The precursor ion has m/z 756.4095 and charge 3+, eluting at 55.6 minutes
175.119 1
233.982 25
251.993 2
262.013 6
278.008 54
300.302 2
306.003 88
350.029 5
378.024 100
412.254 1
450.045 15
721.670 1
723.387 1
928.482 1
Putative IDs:
1) RRLDSENSPYLNLPISPPAK: 0.60
Measured neutral mass: 2266.207 Da
Explained peaks: 412.25 is y4 | 928.48 is b16++

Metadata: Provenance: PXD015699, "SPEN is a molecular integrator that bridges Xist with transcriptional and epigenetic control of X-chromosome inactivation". Organism(s): Mus musculus. Recorded for this sample: material: nuclear extract; extract: GFP-trap immunoprecipitate. The digesting enzyme was trypsin. The instrument in this experiment was Q Exactive HF-X; ions were fragmented by HCD.